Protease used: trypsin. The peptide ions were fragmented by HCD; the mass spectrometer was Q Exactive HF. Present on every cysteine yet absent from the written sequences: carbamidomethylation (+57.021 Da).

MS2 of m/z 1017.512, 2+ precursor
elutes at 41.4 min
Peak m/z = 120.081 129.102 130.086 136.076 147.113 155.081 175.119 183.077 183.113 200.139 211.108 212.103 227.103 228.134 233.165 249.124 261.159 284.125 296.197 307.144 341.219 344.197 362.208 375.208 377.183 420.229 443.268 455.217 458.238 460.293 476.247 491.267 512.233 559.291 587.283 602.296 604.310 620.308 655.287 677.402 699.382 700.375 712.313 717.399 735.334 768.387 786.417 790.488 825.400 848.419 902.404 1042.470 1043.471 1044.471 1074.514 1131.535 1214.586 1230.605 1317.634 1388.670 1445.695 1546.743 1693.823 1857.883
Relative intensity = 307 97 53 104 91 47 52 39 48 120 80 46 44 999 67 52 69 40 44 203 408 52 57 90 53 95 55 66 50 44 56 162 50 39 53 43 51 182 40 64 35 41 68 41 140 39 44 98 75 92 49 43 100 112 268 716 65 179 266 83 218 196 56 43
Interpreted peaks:
| m/z | ion |
|---|---|
| 147.113 | y1+ |
| 307.144 | y2+ |
| 420.229 | y3+ |
| 491.267 | y4+ |
| 620.308 | y5+ |
| 735.334 | y6+ |
| 848.419 | y7+ |
| 1074.514 | y9+ |
| 1131.535 | y10+ |
| 1230.605 | y11+ |
| 1317.634 | y12+ |
| 1388.670 | y13+ |
| 1445.695 | y14+ |
| 1546.743 | y15+ |
| 1693.823 | y16+ |
| 228.134 | b2+ |
| 341.219 | b3+ |
| 717.399 | b7+ |
| 129.102 | y1-H2O+ |
| 130.086 | y1-NH3+ |
| 602.296 | y5-H2O+ |
| 211.108 | b2-NH3+ |
| 699.382 | b7-H2O+ |
| 786.417 | b8-H2O+ |
| 200.139 | a2+ |
| 155.081 | int(GP) |
| 227.103 | int(PE) |
| 233.165 | int(LF-CO) |
| 249.124 | int(FT) |
| 261.159 | int(LF) |
| 284.125 | int(GPE) |
| 344.197 | int(LFT-H2O) |
| 362.208 | int(LFT) |
| 377.183 | int(FTGA) |
| 455.217 | int(PELD) |
| 476.247 | int(NLFT) |
| 120.081 | Imm-F |
Hits:
  INLFTGASVGPELDEALCK - 99%
Modified residues: only the fixed ones | Calculated mass: 2033.0139 Da | Backbone bonds with an ion: 16 of 18 | Precursor neutral mass: 2033.009 Da | Residues whose order the peaks leave open: I1-N2, P11-E12